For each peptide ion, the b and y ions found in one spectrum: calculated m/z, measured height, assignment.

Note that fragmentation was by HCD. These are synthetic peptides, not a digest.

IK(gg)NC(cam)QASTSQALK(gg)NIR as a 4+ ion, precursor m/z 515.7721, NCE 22
```text
  175.119 -> 0.05 <y1>
  288.203 -> 0.02 <y2>
  315.655 -> 0.11 <b4 2+>
  322.696 -> 0.02 <y4 2+>
  356.229 -> 0.04 <b2>
  379.238 -> 0.03 <y5 2+>
  379.684 -> 0.34 <b5 2+>
  402.246 -> 0.09 <y3>
  411.230 -> 0.04 <y10 3+>
  415.203 -> 0.21 <b6 2+>
  434.909 -> 0.03 <y11 3+>
  458.719 -> 0.05 <b7 2+>
  470.272 -> 0.08 <b3>
  477.595 -> 0.04 <y12 3+>
  478.785 -> 0.04 <y7 2+>
  522.301 -> 0.18 <y8 2+>
  530.939 -> 0.04 <y13 3+>
  568.953 -> 0.06 <y14 3+>
  572.825 -> 0.21 <y9 2+>
  616.341 -> 1.00 <y10 2+>
  630.303 -> 0.08 <b4>
  644.384 -> 0.11 <y4>
  649.666 -> 0.06 <y15 3+>
  651.860 -> 0.72 <y11 2+>
  715.889 -> 0.04 <y12 2+>
  757.468 -> 0.08 <y5>
  758.361 -> 0.06 <b5>
  828.505 -> 0.09 <y6>
  1043.596 -> 0.02 <y8>
```

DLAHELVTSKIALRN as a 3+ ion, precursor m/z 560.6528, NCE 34
```text
  133.061 -> 0.24 <y1>
  229.118 -> 0.71 <b2>
  289.162 -> 0.08 <y2>
  300.155 -> 0.05 <b3>
  357.735 -> 0.13 <y6 2+>
  401.251 -> 0.11 <y7 2+>
  402.246 -> 0.24 <y3>
  437.214 -> 0.16 <b4>
  440.232 -> 0.03 <b8 2+>
  451.775 -> 0.13 <y8 2+>
  473.283 -> 1.00 <y4>
  501.309 -> 0.08 <y9 2+>
  557.851 -> 0.08 <y10 2+>
  566.257 -> 0.32 <b5>
  586.367 -> 0.84 <y5>
  604.338 -> 0.08 <b11 2+>
  622.372 -> 0.21 <y11 2+>
  679.341 -> 0.34 <b6>
  690.902 -> 0.26 <y12 2+>
  714.462 -> 0.11 <y6>
  726.420 -> 0.24 <y13 2+>
  778.409 -> 0.26 <b7>
  801.494 -> 0.13 <y7>
  879.457 -> 0.05 <b8>
  902.542 -> 0.13 <y8>
  966.489 -> 0.05 <b9>
  1001.610 -> 0.03 <y9>
  1114.694 -> 0.03 <y10>
```

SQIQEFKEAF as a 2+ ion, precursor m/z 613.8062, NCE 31
```text
  166.086 -> 0.26 <y1>
  216.098 -> 1.00 <b2>
  237.123 -> 0.07 <y2>
  329.182 -> 0.15 <b3>
  431.227 -> 0.02 <b7 2+>
  449.719 -> 0.01 <y7 2+>
  457.241 -> 0.03 <b4>
  494.261 -> 0.13 <y4>
  495.748 -> 0.02 <b8 2+>
  506.261 -> 0.03 <y8 2+>
  531.267 -> 0.01 <b9 2+>
  586.283 -> 0.05 <b5>
  641.329 -> 0.14 <y5>
  733.352 -> 0.09 <b6>
  770.372 -> 0.15 <y6>
  898.430 -> 0.16 <y7>
  990.489 -> 0.07 <b8>
  1011.515 -> 0.18 <y8>
  1061.526 -> 0.06 <b9>
```

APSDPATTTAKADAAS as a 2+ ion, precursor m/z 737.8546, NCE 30
```text
  169.097 -> 0.29 <b2>
  256.129 -> 0.17 <b3>
  371.156 -> 1.00 <b4>
  552.780 -> 0.25 <y12 2+>
  562.283 -> 0.19 <y6>
  614.296 -> 0.19 <b13 2+>
  633.320 -> 0.13 <y7>
  640.294 -> 0.10 <b7>
  685.333 -> 0.14 <b15 2+>
  702.336 -> 0.32 <y15 2+>
  734.368 -> 0.12 <y8>
  835.416 -> 0.19 <y9>
  936.463 -> 0.20 <y10>
  1007.500 -> 0.13 <y11>
  1104.553 -> 0.94 <y12>
  1306.612 -> 0.12 <y14>
```

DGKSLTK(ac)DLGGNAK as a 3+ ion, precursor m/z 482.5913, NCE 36
```text
  147.113 -> 0.12 <y1>
  173.056 -> 0.02 <b2>
  218.150 -> 0.17 <y2>
  280.164 -> 0.02 <y6 2+>
  301.151 -> 0.09 <b3>
  332.193 -> 0.08 <y3>
  386.714 -> 0.02 <b7 2+>
  388.183 -> 0.16 <b4>
  389.214 -> 0.16 <y4>
  422.730 -> 0.01 <y8 2+>
  446.236 -> 1.00 <y5>
  501.267 -> 0.22 <b5>
  559.320 -> 0.40 <y6>
  602.314 -> 0.15 <b6>
  674.347 -> 0.43 <y7>
  772.420 -> 0.06 <b7>
  844.452 -> 0.06 <y8>
  887.447 -> 0.15 <b8>
```

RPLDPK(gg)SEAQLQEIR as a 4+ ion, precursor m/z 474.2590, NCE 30
```text
  175.119 -> 0.18 <y1>
  241.640 -> 0.04 <b4 2+>
  254.161 -> 0.11 <b2>
  273.156 -> 0.03 <y4 2+>
  288.203 -> 0.32 <y2>
  290.166 -> 0.04 <b5 2+>
  329.698 -> 0.03 <y5 2+>
  367.245 -> 0.17 <b3>
  411.235 -> 0.06 <b6 2+>
  417.246 -> 0.56 <y3>
  482.272 -> 1.00 <b4>
  519.272 -> 0.09 <b8 2+>
  537.283 -> 0.02 <y9 2+>
  545.304 -> 0.77 <y4>
  554.791 -> 0.15 <b9 2+>
  579.325 -> 0.04 <b5>
  618.820 -> 0.18 <b10 2+>
  658.388 -> 0.39 <y5>
  675.362 -> 0.04 <b11 2+>
  706.878 -> 0.09 <y11 2+>
  786.447 -> 0.05 <y6>
  821.463 -> 0.05 <b6>
  857.484 -> 0.05 <y7>
  908.495 -> 0.02 <b7>
  1073.559 -> 0.02 <y9>
```

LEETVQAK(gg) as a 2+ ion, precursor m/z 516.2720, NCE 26
```text
  243.134 -> 1.00 <b2>
  261.156 -> 0.57 <y1>
  332.193 -> 0.83 <y2>
  372.177 -> 0.16 <b3>
  459.730 -> 0.03 <y7 2+>
  460.251 -> 0.27 <y3>
  473.224 -> 0.12 <b4>
  559.320 -> 0.17 <y4>
  572.293 -> 0.09 <b5>
  660.367 -> 0.24 <y5>
  700.351 -> 0.05 <b6>
  771.388 -> 0.23 <b7>
  789.410 -> 0.72 <y6>
  918.453 -> 0.22 <y7>
```

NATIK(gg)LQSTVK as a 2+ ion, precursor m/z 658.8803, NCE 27
```text
  147.113 -> 0.13 <y1>
  186.087 -> 0.29 <b2>
  246.181 -> 0.07 <y2>
  287.135 -> 0.22 <b3>
  347.229 -> 0.08 <y3>
  400.219 -> 0.06 <b4>
  434.261 -> 0.24 <y4>
  459.274 -> 0.14 <y7 2+>
  515.816 -> 0.24 <y8 2+>
  562.320 -> 0.29 <y5>
  566.340 -> 0.69 <y9 2+>
  601.859 -> 0.40 <y10 2+>
  642.357 -> 0.13 <b5>
  675.404 -> 0.59 <y6>
  755.441 -> 0.07 <b6>
  883.500 -> 0.08 <b7>
  917.541 -> 1.00 <y7>
  970.532 -> 0.03 <b8>
  1030.625 -> 0.52 <y8>
  1071.579 -> 0.02 <b9>
  1131.673 -> 0.47 <y9>
  1170.648 -> 0.04 <b10>
  1202.710 -> 0.02 <y10>
```

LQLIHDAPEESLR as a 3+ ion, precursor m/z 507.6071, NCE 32
```text
  175.119 -> 0.13 <y1>
  242.150 -> 0.32 <b2>
  288.203 -> 0.03 <y2>
  303.192 -> 0.02 <b5 2+>
  355.234 -> 0.08 <b3>
  360.706 -> 0.10 <b6 2+>
  365.690 -> 0.29 <y6 2+>
  375.235 -> 0.16 <y3>
  458.722 -> 0.02 <y8 2+>
  504.278 -> 0.23 <y4>
  527.252 -> 1.00 <y9 2+>
  583.794 -> 0.14 <y10 2+>
  633.320 -> 0.24 <y5>
  640.336 -> 0.25 <y11 2+>
  704.365 -> 0.13 <y12 2+>
  720.404 -> 0.04 <b6>
  730.373 -> 0.67 <y6>
  791.441 -> 0.11 <b7>
  801.410 -> 0.36 <y7>
  916.437 -> 0.45 <y8>
  1053.496 -> 0.19 <y9>
  1166.580 -> 0.03 <y10>
```

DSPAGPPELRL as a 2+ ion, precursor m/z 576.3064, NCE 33
```text
  203.066 -> 0.04 <b2>
  288.203 -> 0.03 <y2>
  300.119 -> 0.04 <b3>
  314.195 -> 0.02 <y5 2+>
  362.721 -> 0.30 <y6 2+>
  371.156 -> 0.05 <b4>
  391.232 -> 0.04 <y7 2+>
  401.287 -> 0.11 <y3>
  426.751 -> 0.01 <y8 2+>
  428.178 -> 0.09 <b5>
  475.277 -> 0.71 <y9 2+>
  518.793 -> 0.02 <y10 2+>
  530.330 -> 0.03 <y4>
  627.382 -> 0.25 <y5>
  724.435 -> 0.65 <y6>
  781.457 -> 1.00 <y7>
  852.494 -> 0.48 <y8>
  949.547 -> 0.14 <y9>
```

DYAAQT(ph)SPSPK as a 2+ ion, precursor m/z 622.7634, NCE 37
```text
  147.113 -> 0.16 <y1>
  244.166 -> 0.45 <y2>
  258.145 -> 0.03 <y5 2+>
  279.098 -> 1.00 <b2>
  331.198 -> 0.11 <y3>
  350.135 -> 0.45 <b3>
  421.172 -> 0.05 <b4>
  428.250 -> 0.42 <y4>
  515.282 -> 0.34 <y5>
  895.392 -> 0.13 <y8>
  966.429 -> 0.11 <y9>
```

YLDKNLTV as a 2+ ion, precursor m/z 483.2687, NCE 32
```text
  118.086 -> 0.71 <y1>
  219.134 -> 0.63 <y2>
  277.155 -> 0.44 <b2>
  392.182 -> 0.12 <b3>
  424.729 -> 0.10 <b7 2+>
  446.261 -> 0.05 <y4>
  520.277 -> 0.12 <b4>
  574.356 -> 0.17 <y5>
  634.320 -> 0.46 <b5>
  689.383 -> 1.00 <y6>
  747.404 -> 0.51 <b6>
  802.467 -> 0.37 <y7>
  848.451 -> 0.20 <b7>
```

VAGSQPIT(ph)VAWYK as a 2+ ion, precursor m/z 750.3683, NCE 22
```text
  147.113 -> 0.08 <y1>
  171.113 -> 0.05 <b2>
  228.134 -> 0.04 <b3>
  310.176 -> 0.12 <y2>
  315.166 -> 0.06 <b4>
  443.225 -> 0.44 <b5>
  496.255 -> 0.14 <y3>
  529.260 -> 0.05 <y8 2+>
  567.293 -> 0.27 <y4>
  593.289 -> 0.07 <y9 2+>
  636.805 -> 0.05 <y10 2+>
  653.362 -> 0.04 <b7>
  665.316 -> 0.21 <y11 2+>
  666.361 -> 0.06 <y5>
  700.834 -> 0.15 <y12 2+>
  847.375 -> 0.07 <y6>
  933.444 -> 0.07 <b9>
  1004.481 -> 0.06 <b10>
  1057.512 -> 1.00 <y8>
  1190.561 -> 0.05 <b11>
  1329.624 -> 0.07 <y11>
```

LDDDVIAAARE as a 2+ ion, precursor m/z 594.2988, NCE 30
```text
  148.060 -> 0.01 <y1>
  229.118 -> 0.25 <b2>
  304.162 -> 0.04 <y2>
  344.145 -> 0.11 <b3>
  375.199 -> 0.11 <y3>
  446.236 -> 0.26 <y4>
  459.172 -> 0.31 <b4>
  517.273 -> 0.80 <y5>
  558.241 -> 0.17 <b5>
  630.357 -> 1.00 <y6>
  671.325 -> 0.02 <b6>
  729.425 -> 0.20 <y7>
  844.452 -> 0.14 <y8>
  959.479 -> 0.31 <y9>
  1074.506 -> 0.18 <y10>
```